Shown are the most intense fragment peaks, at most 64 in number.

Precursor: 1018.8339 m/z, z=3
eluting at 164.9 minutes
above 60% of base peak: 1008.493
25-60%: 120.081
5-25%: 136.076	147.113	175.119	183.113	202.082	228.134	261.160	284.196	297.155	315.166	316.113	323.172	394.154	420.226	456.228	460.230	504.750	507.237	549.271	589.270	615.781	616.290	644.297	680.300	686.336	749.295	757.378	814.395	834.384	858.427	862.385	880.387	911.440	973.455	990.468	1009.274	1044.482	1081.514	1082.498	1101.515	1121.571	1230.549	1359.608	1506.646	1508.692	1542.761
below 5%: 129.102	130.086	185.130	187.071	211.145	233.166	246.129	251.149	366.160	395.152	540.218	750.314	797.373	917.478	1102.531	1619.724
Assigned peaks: y1 at 147.113, y3 at 420.226, y4 at 549.271, y5 at 686.336, y6 at 814.395, y7 at 911.440, y7++ at 456.228, y8 at 1008.493, y8++ at 504.750, y9 at 1121.571, b3 at 394.154, b4 at 507.237, b5 at 644.297, b6 at 757.378, b7 at 858.427, b8 at 973.455, b9 at 1044.482, b10 at 1101.515, b11 at 1230.549, b11++ at 615.781, b12 at 1359.608, b12++ at 680.300, b13 at 1506.646, y1-H2O at 129.102, y1-NH3 at 130.086, y8-H2O at 990.468, a3 at 366.160, internal-DA at 187.071, internal-NS at 202.082, internal-LP at 211.145, internal-LN at 228.134, internal-FL-CO at 233.166, internal-LH at 251.149, internal-FL at 261.160, internal-LNS-H2O at 297.155, internal-LNS at 315.166, internal-GEE at 316.113, internal-PPQ at 323.172, internal-PPQH at 460.230, internal-PPQHE at 589.270, imm(F) at 120.081
Assignment: C[Pyro-carbamidomethyl]LHLHLTDAGEEFLNSLLPPQHEC[Carbamidomethyl]LK (70%)
Measured neutral mass: 3053.480 Da

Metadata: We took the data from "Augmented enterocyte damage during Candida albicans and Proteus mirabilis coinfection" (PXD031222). The study covers Candida albicans and Proteus mirabilis HI4320. Sample conditions: strain: HI4320; medium: KBM cell culture medium; treatment: none (unconditioned medium); time: 5 h. Protein digestion was performed with trypsin. Recorded on Q Exactive HF.